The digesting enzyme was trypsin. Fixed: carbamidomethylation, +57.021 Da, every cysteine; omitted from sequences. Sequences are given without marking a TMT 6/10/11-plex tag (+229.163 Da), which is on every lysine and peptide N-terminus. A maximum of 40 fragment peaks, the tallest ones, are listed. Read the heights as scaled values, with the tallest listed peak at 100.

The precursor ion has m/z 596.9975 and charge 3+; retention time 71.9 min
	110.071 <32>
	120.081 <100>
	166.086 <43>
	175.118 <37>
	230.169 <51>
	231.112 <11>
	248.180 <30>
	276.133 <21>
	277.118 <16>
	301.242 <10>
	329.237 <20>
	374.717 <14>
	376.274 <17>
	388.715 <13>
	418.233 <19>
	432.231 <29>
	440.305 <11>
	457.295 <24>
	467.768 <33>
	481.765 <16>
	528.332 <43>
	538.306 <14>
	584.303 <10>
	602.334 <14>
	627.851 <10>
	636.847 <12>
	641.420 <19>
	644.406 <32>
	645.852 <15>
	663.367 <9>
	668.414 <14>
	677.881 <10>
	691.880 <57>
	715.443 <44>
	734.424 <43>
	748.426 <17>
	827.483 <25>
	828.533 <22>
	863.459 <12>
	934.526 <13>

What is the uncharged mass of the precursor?
1787.971 Da. Working: subtract the proton mass 1.00728 from the m/z, then multiply by 3.

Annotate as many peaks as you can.
120.081: imm F | 166.086: y1 | 230.169: whole tag | 276.133: y2-18 | 277.118: y2-17 | 301.242: a1 | 329.237: b1 | 457.295: b2 | 528.332: b3 | 627.851: b10^2 | 641.420: b4 | 663.367: b11^2 | 691.880: b12^2 | 748.426: b13^2 | 827.483: b6

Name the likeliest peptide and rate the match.
VQALADAAREAGLQF
How sure: 99%
Probable second peptide in the scan: RFGGESVLAGSIIVR (3+), giving 175.118: y1 | 644.406: y6 | 715.443: y7 | 828.533: y8 | 863.459: b6